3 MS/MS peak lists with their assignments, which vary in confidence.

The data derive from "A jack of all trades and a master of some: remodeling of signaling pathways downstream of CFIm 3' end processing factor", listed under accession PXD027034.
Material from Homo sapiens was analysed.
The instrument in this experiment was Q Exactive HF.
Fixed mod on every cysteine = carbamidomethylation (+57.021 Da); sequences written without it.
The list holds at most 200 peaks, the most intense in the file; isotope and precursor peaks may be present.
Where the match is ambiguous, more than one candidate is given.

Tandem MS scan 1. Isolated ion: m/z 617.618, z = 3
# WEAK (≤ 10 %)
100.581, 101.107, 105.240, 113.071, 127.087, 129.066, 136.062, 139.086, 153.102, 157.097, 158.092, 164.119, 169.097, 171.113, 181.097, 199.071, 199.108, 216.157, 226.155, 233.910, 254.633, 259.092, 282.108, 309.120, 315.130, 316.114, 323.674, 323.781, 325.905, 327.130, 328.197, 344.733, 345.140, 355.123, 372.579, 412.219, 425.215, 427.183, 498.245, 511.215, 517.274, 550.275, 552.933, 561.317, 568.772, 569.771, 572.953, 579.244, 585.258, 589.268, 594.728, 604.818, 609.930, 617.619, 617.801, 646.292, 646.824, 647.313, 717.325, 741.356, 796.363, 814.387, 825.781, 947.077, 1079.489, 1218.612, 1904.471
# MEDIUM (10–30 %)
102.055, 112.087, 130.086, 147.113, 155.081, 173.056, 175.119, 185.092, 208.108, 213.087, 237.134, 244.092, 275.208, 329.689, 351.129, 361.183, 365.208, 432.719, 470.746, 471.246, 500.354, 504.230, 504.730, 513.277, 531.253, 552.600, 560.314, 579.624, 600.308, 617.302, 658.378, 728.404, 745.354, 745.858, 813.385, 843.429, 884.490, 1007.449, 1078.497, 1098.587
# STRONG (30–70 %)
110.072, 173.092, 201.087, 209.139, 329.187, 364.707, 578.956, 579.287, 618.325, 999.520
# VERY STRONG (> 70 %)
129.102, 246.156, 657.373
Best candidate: KGAANASGSS(ph)PDAPAKDAR
Estimated probability: 0.65
Also possible: KGAANASGS(ph)SPDAPAKDAR (prob. 0.30)
Measured neutral mass: 1849.832 Da
Identified fragments under the best match: 101.107: a1 | 112.087: R-17 immonium | 158.092: y1-17 | 169.097: b2-17 | 175.119: y1 | 181.097: y3^2 | 246.156: y2 | 328.197: b4 | 329.187: y6^2 | 329.689: y6^2 M+1 | 361.183: y3 | 364.707: y7^2 | 365.208: y7^2 M+1 | 412.219: int PAKD | 425.215: b5-17 | 470.746: y9^2 | 471.246: y9^2 M+1 | 513.277: b6 | 560.314: y5 | 561.317: y5 M+1 | 600.308: b7 | 617.619: precursor^3 | 657.373: y6 | 658.378: y6 M+1 | 728.404: y7 | 813.385: b10-98 | 814.387: b10-98 M+1 | 843.429: y8

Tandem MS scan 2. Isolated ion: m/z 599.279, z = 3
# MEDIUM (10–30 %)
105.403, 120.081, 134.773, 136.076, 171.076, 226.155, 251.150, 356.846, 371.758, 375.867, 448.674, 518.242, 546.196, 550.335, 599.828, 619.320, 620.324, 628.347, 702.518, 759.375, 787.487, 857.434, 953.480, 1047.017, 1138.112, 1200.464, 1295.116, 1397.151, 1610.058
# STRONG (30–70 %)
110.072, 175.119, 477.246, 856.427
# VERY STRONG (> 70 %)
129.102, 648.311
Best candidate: no reliable match
Measured neutral mass: 1794.815 Da

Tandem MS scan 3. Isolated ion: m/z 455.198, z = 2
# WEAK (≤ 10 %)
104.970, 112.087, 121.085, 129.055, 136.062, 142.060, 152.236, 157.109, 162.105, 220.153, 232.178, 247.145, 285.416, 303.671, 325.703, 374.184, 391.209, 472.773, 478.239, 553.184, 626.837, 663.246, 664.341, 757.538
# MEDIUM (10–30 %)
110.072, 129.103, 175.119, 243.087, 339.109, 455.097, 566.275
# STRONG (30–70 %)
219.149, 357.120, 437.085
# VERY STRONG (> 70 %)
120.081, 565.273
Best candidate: FVSSFS(ph)R
Estimated probability: 0.55
Also possible: FVSS(ph)FSR (prob. 0.35); FVS(ph)SFSR (prob. 0.05)
Measured neutral mass: 908.381 Da
Identified fragments under the best match: 112.087: R-17 immonium | 120.081: F immonium | 121.085: F immonium M+1 | 157.109: y1-18 | 175.119: y1 | 219.149: a2 | 220.153: a2 M+1 | 247.145: b2 | 391.209: y3-98 | 478.239: y4-98 | 565.273: y5-98 | 566.275: y5-98 M+1 | 663.246: y5 | 664.341: y6-98